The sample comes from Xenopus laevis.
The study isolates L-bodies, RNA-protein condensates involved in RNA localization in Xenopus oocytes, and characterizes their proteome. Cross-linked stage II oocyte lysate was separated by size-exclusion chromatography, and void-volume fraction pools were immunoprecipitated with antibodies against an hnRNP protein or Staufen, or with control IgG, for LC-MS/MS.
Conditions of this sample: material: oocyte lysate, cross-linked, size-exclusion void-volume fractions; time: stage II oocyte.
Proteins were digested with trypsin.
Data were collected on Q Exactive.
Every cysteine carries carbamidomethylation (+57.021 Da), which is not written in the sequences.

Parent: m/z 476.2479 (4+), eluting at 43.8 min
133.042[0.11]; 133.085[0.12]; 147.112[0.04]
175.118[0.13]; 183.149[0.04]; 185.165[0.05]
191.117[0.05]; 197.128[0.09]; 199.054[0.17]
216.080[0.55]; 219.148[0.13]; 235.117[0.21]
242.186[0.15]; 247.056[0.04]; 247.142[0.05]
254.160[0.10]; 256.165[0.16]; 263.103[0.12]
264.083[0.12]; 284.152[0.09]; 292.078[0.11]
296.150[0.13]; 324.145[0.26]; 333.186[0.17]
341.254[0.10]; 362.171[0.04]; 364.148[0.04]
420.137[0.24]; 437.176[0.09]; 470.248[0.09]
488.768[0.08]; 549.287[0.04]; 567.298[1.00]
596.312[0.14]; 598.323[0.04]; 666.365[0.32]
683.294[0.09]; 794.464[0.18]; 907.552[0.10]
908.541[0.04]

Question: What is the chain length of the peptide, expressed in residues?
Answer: Length: 16 residues.

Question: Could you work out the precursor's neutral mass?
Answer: Subtract 1.00728 from the m/z and multiply the result by 4: 1900.962 Da.

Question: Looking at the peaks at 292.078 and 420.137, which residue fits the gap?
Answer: The gap amounts to 128.059; the matching residue is glutamine (Q) at residue mass 128.059.

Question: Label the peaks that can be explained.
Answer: y_5 (567.298); y_6 (666.365); b_3 (420.137); internal PH (235.117); y_7 (794.464); y_3 (333.186); internal IK (242.186); internal FV-CO (219.148); y_1 (175.118); internal DF (263.103); a_2 (264.083); a_1 (133.042); b_2 (292.078); internal VIK (341.254); y_8 (907.552); y_4 (470.248); internal VP (197.128); y_5(2+) (284.152); internal FV (247.142); internal DFV (362.171); internal TDF (364.148); y_5-H2O (549.287)

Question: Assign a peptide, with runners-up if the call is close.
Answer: CMQLTDFVIKVPHSAR 99%

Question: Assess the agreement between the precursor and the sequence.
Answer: Expected m/z 476.2486; deviation -1.4 ppm.

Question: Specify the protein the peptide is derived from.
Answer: Large ribosomal subunit protein eL14 (LOC121394610, A0A1L8FWH1), residues 54 to 69 (shared; other genes: 1).

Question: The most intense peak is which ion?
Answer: m/z 567.298, ion y_5, the last 5 residues (PHSAR), charge 1+.